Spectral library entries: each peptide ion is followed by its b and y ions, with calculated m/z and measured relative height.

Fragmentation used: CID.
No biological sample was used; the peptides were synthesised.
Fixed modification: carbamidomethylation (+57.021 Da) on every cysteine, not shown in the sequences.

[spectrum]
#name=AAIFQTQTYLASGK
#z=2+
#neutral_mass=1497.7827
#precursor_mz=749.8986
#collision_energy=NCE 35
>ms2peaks
1356.716   24 "y12"
1352.684   23 "b13"
1295.663   110 "b12"
1243.632   525 "y11"
1208.631   294 "b11"
1137.594   193 "b10"
1096.563   573 "y10"
1024.510   115 "b9"
968.505   999 "y9"
867.457   403 "y8"
861.446   116 "b8"
760.399   44 "b7"
739.398   305 "y7"
714.380   57 "y13^2"
678.862   427 "y12^2"
638.351   269 "y6"
632.340   134 "b6"
622.320   559 "y11^2"
548.785   66 "y10^2"
531.293   206 "b5"
484.756   7 "y9^2"
475.287   226 "y5"
434.232   3 "y8^2"
403.234   116 "b4"
370.203   3 "y7^2"
362.203   199 "y4"
291.166   208 "y3"
256.166   108 "b3"

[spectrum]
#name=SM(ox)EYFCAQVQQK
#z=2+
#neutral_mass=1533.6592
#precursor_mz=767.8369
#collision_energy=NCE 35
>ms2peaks
1388.561   177 "b11"
1300.599   401 "y10"
1260.502   226 "b10"
1171.556   434 "y9"
1132.444   568 "b9"
1033.375   299 "b8"
1008.493   999 "y8"
905.317   220 "b7"
861.425   903 "y7"
834.280   172 "b6"
724.321   86 "y11^2"
701.394   517 "y6"
674.249   281 "b5"
650.803   142 "y10^2"
630.357   372 "y5"
586.282   12 "y9^2"
527.181   318 "b4"
502.298   503 "y4"
431.216   1 "y7^2"
403.230   272 "y3"
364.117   196 "b3"
351.201   1 "y6^2"
275.171   88 "y2"
235.075   112 "b2"

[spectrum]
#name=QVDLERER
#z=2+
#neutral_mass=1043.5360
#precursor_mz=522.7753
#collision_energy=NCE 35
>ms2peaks
916.485   4 "y7"
870.432   224 "b7"
817.416   81 "y6"
741.389   23 "b6"
702.389   148 "y5"
589.305   21 "y4"
585.288   54 "b5"
460.263   221 "y3"
458.746   37 "y7^2"
456.245   14 "b4"
435.719   15 "b7^2"
409.212   127 "y6^2"
371.198   7 "b6^2"
351.698   999 "y5^2"
343.161   69 "b3"
304.162   72 "y2"
295.156   12 "y4^2"
228.134   20 "b2"
175.119   178 "y1"

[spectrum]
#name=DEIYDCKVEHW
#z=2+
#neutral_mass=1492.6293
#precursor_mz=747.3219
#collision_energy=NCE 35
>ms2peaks
1289.547   107 "b10"
1249.567   68 "y9"
1152.488   461 "b9"
1136.483   674 "y8"
1023.445   167 "b8"
973.420   654 "y7"
924.377   67 "b7"
858.393   644 "y6"
796.282   107 "b6"
698.362   134 "y5"
689.808   487 "y10^2"
645.277   999 "b10^2"
636.251   148 "b5"
625.287   903 "y9^2"
576.747   23 "b9^2"
570.267   199 "y4"
568.745   606 "y8^2"
521.224   84 "b4"
512.226   20 "b8^2"
487.213   74 "y7^2"
471.199   135 "y3"
462.692   8 "b7^2"
429.700   83 "y6^2"
358.161   339 "b3"
349.685   5 "y5^2"
342.156   281 "y2"
245.077   350 "b2"

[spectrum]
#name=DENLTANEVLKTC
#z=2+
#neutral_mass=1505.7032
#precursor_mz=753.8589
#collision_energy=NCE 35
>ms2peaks
1328.669   537 "b12"
1262.641   22 "y11"
1227.622   682 "b11"
1148.598   61 "y10"
1099.527   927 "b10"
1035.514   521 "y9"
986.443   360 "b9"
934.466   330 "y8"
887.374   173 "b8"
863.429   384 "y7"
758.332   14 "b7"
696.345   57 "y12^2"
664.838   263 "b12^2"
644.289   110 "b6"
631.824   138 "y11^2"
620.344   261 "y5"
614.314   46 "b11^2"
574.803   19 "y10^2"
573.251   159 "b5"
521.275   498 "y4"
472.204   178 "b4"
432.218   2 "y7^2"
408.191   999 "y3"
375.197   2 "y6^2"
359.120   145 "b3"
280.096   597 "y2"
245.077   43 "b2"

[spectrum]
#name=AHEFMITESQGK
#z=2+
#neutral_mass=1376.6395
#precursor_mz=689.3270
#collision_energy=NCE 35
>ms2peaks
1231.541   42 "b11"
1174.520   56 "b10"
1169.551   999 "y10"
1046.461   44 "b9"
1040.508   633 "y9"
959.429   98 "b8"
893.440   341 "y8"
830.387   97 "b7"
762.399   308 "y7"
729.339   319 "b6"
653.808   212 "y11^2"
649.315   388 "y6"
616.274   220 "b11^2"
616.255   220 "b5"
585.279   4 "y10^2"
548.267   100 "y5"
523.734   2 "b9^2"
520.758   8 "y9^2"
485.214   105 "b4"
447.223   3 "y8^2"
419.225   131 "y4"
381.703   3 "y7^2"
365.173   3 "b6^2"
338.146   283 "b3"
332.193   22 "y3"
325.161   3 "y6^2"
209.103   202 "b2"
204.134   14 "y2"

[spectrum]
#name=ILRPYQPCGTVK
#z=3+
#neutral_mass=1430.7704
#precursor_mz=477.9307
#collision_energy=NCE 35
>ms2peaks
1049.508   2 "y9"
868.504   2 "b7"
789.392   2 "y7"
771.451   107 "b6"
661.334   583 "y6"
659.850   107 "y11^2"
643.393   63 "b5"
643.340   63 "b11^2"
603.308   241 "y10^2"
593.805   24 "b10^2"
564.281   21 "y5"
543.282   13 "b9^2"
525.258   34 "y9^2"
514.771   17 "b8^2"
434.756   69 "b7^2"
404.250   37 "y4"
395.200   9 "y7^2"
386.229   999 "b6^2"
383.277   23 "b3"
347.229   16 "y3"
331.171   285 "y6^2"
322.200   13 "b5^2"
282.644   4 "y5^2"
246.181   7 "y2"
227.175   65 "b2"
192.142   1 "b3^2"
174.118   1 "y3^2"
147.113   8 "y1"

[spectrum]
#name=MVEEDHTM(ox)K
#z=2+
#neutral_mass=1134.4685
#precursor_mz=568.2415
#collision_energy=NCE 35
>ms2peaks
1004.435   100 "y8"
989.370   114 "b8"
905.367   999 "y7"
842.335   107 "b7"
776.324   326 "y6"
741.287   147 "b6"
647.282   181 "y5"
604.228   115 "b5"
532.255   198 "y4"
502.721   263 "y8^2"
489.201   61 "b4"
453.187   334 "y7^2"
421.671   25 "b7^2"
395.196   161 "y3"
388.666   2 "y6^2"
360.159   97 "b3"
324.145   1 "y5^2"
294.148   46 "y2"
266.631   3 "y4^2"
231.116   223 "b2"

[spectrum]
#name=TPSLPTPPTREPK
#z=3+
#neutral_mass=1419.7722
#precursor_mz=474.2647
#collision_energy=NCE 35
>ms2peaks
1022.563   6 "y9"
925.510   12 "y8"
892.477   7 "b9"
824.462   68 "y7"
791.430   1 "b8"
727.410   71 "y6"
694.377   2 "b7"
660.370   194 "y12^2"
637.841   16 "b12^2"
630.357   10 "y5"
611.843   814 "y11^2"
597.324   65 "b6"
589.314   530 "b11^2"
568.327   232 "y10^2"
529.309   13 "y4"
524.793   7 "b10^2"
511.785   999 "y9^2"
496.277   9 "b5"
463.259   33 "y8^2"
412.735   558 "y7^2"
399.224   177 "b4"
373.208   6 "y3"
364.208   21 "y6^2"
315.682   4 "y5^2"
286.140   32 "b3"
265.158   2 "y4^2"
244.166   331 "y2"
199.108   219 "b2"
187.108   8 "y3^2"
147.113   13 "y1"

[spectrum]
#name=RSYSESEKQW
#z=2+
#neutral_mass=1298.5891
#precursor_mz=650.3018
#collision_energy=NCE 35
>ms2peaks
1143.495   8 "y9"
1095.506   31 "b9"
1056.463   5 "y8"
967.448   999 "b8"
893.400   10 "y7"
839.353   392 "b7"
806.368   7 "y6"
710.310   89 "b6"
677.325   48 "y5"
623.278   179 "b5"
590.293   13 "y4"
572.251   6 "y9^2"
548.257   883 "b9^2"
528.735   2 "y8^2"
494.236   28 "b4"
484.228   21 "b8^2"
461.251   63 "y3"
447.204   1 "y7^2"
420.180   15 "b7^2"
407.204   22 "b3"
355.659   1 "b6^2"
339.166   1 "y5^2"
333.156   79 "y2"
312.143   1 "b5^2"
244.140   6 "b2"
205.097   31 "y1"

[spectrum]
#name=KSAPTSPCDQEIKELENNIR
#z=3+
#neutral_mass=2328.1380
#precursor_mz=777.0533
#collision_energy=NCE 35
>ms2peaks
1945.928   1 "y16"
1844.881   2 "y15"
1757.849   12 "y14"
1571.737   1 "b14"
1500.765   7 "y12"
1442.694   6 "b13"
1385.738   47 "y11"
1314.599   86 "b12"
1257.680   18 "y10"
1201.515   91 "b11"
1128.637   74 "y9"
1101.029   894 "y19^2"
1078.020   28 "b19^2"
1072.473   23 "b10"
1057.513   338 "y18^2"
1021.994   999 "y17^2"
1015.553   206 "y8"
973.468   150 "y16^2"
964.457   54 "b17^2"
944.414   184 "b9"
922.944   212 "y15^2"
907.435   73 "b16^2"
887.458   397 "y7"
879.428   412 "y14^2"
842.914   48 "b15^2"
830.902   32 "y13^2"
829.387   20 "b8"
786.372   49 "b14^2"
758.416   352 "y6"
750.886   45 "y12^2"
693.373   224 "y11^2"
669.357   17 "b7"
657.803   14 "b12^2"
645.331   173 "y5"
629.344   24 "y10^2"
601.261   49 "b11^2"
572.304   59 "b6"
564.822   128 "y9^2"
516.289   173 "y4"
508.280   90 "y8^2"
485.272   22 "b5"
444.233   8 "y7^2"
415.197   3 "b8^2"
402.246   26 "y3"
384.224   9 "b4"
335.182   4 "b7^2"
323.169   2 "y5^2"
288.203   21 "y2"
287.171   26 "b3"
243.140   6 "b5^2"
216.134   1 "b2"

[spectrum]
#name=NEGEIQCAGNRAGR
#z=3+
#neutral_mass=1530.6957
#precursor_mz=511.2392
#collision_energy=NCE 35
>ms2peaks
1229.533   1 "b11"
1102.553   1 "y10"
959.389   1 "b9"
902.367   3 "b8"
831.330   12 "b7"
709.334   31 "y13^2"
701.380   6 "y7"
671.299   3 "b6"
644.812   999 "y12^2"
616.302   75 "y11^2"
573.322   2 "y5"
551.780   224 "y10^2"
543.241   21 "b5"
495.238   170 "y9^2"
459.279   77 "y4"
431.209   57 "y8^2"
430.157   62 "b4"
351.194   16 "y7^2"
315.675   11 "y6^2"
303.178   6 "y3"
301.114   14 "b3"
287.164   5 "y5^2"
244.093   110 "b2"
232.140   2 "y2"
230.143   4 "y4^2"
175.119   3 "y1"

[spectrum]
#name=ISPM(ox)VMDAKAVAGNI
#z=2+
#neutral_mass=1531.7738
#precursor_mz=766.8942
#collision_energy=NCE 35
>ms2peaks
1419.697   1 "y14"
1401.687   1 "b14"
1332.665   6 "y13"
1287.644   12 "b13"
1235.612   2 "y12"
1230.622   35 "b12"
1159.585   102 "b11"
1088.577   17 "y11"
1060.517   13 "b10"
989.508   61 "y10"
989.479   61 "b9"
861.384   15 "b8"
858.468   35 "y9"
790.347   14 "b7"
743.441   39 "y8"
710.352   27 "y14^2"
701.347   99 "b14^2"
675.320   27 "b6"
672.404   22 "y7"
666.836   999 "y13^2"
644.325   16 "b13^2"
618.310   7 "y12^2"
615.815   5 "b12^2"
580.296   5 "b11^2"
544.309   31 "y6"
544.280   31 "b5"
495.258   1 "y10^2"
495.243   1 "b9^2"
473.272   7 "y5"
445.212   8 "b4"
374.203   31 "y4"
372.224   2 "y8^2"
303.166   9 "y3"
298.176   3 "b3"
246.145   6 "y2"

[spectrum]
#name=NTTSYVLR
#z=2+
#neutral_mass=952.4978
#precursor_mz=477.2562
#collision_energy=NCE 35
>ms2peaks
839.462   13 "y7"
779.393   65 "b7"
738.414   999 "y6"
666.309   63 "b6"
637.367   428 "y5"
567.241   97 "b5"
550.335   418 "y4"
420.235   58 "y7^2"
404.178   71 "b4"
387.271   321 "y3"
369.711   45 "y6^2"
319.187   2 "y5^2"
317.146   58 "b3"
288.203   94 "y2"
275.671   10 "y4^2"
216.098   372 "b2"
175.119   70 "y1"